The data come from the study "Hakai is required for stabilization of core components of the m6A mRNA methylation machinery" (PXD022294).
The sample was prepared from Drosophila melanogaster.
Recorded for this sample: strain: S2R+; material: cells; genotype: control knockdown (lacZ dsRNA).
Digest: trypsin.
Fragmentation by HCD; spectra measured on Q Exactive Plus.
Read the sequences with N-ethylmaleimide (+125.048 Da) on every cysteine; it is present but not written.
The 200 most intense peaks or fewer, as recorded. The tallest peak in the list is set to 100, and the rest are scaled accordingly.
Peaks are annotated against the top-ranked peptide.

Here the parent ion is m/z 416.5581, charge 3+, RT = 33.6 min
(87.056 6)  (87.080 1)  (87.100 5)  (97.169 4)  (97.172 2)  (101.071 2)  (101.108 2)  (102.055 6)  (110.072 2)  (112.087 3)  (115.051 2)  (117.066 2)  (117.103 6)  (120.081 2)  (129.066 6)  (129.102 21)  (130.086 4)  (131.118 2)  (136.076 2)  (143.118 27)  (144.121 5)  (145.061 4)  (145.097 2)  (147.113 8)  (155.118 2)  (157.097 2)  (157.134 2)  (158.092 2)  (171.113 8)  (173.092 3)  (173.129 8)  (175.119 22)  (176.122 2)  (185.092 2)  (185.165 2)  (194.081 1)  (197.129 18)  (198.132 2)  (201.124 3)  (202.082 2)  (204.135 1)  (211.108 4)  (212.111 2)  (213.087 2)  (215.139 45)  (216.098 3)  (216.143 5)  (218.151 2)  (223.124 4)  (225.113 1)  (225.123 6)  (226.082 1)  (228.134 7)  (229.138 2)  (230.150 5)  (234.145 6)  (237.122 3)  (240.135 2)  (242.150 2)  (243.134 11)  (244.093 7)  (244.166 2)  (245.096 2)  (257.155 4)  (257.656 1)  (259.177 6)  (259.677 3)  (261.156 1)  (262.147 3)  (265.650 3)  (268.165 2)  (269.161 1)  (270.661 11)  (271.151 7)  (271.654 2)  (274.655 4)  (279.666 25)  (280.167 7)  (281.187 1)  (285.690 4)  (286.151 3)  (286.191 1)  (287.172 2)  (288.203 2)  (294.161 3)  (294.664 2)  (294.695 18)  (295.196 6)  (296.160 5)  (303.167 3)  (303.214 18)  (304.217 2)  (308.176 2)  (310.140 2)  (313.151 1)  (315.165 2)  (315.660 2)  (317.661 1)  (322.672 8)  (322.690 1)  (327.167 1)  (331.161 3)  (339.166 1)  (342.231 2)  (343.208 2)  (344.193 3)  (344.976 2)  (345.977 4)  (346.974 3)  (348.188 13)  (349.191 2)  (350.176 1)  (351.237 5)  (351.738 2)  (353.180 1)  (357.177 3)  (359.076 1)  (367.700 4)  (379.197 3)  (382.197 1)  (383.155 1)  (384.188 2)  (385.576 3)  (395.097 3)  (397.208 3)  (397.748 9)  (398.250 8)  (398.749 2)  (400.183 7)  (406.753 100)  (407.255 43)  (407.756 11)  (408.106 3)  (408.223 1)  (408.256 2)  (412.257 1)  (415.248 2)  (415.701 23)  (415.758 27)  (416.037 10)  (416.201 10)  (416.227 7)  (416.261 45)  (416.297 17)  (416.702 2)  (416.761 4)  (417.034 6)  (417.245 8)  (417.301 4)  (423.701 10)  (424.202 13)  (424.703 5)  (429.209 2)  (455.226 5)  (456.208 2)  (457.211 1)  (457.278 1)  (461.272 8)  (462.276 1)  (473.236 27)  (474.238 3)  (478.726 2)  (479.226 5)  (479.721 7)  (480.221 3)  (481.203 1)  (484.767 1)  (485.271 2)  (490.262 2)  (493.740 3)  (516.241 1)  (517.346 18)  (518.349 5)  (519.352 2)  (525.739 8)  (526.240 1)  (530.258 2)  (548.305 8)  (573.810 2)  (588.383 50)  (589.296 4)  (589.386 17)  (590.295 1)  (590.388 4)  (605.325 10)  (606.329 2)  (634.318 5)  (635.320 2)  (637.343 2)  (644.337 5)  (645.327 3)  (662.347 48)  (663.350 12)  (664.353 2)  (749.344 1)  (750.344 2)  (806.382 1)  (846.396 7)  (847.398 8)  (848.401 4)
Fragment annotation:
147.113	y1 +K
234.145	y2 +S
348.188	y3 +N
461.272	y4 +L
548.305	y5 +S
274.655	y5^2+
605.325	y6 +G
303.167	y6^2+
662.347	y7 +G
573.810	y11^2+
230.150	b2 +TK
344.193	b3 +N
473.236	b4 +E
237.122	b4^2+
129.102	y1-H2O
130.086	y1-NH3
331.161	y3-NH3
265.650	y5-H2O^2+
294.161	y6-H2O^2+
644.337	y7-H2O
645.327	y7-NH3
322.672	y7-H2O^2+
327.167	b3-NH3
455.226	b4-H2O
456.208	b4-NH3
202.082	GGS internal
228.134	IGG internal
315.165	SLN internal
339.166	NEI-H2O internal
357.177	NEI internal
485.271	KNEI internal
87.056	Imm-N
101.108	Imm-K
102.055	Imm-E
229.138	IGG internal iso1
294.664	y6-H2O^2+ iso1
349.191	y3 iso1
457.211	b4-NH3 iso1
462.276	y4 iso1
474.238	b4 iso1
606.329	y6 iso1
663.350	y7 iso1
664.353	y7 iso2
ID: TKNEIGGSLNSK
Assignment confidence: firm, 99%
Mods: none | Calculated monoisotopic mass: 1246.6517 Da | Precursor error: +0.6 ppm | Cleavages seen: 11 of 11 | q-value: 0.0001 | Protein's organism: Drosophila melanogaster | Observed mass: 1246.652 Da | Order not fixed by the main ion series: none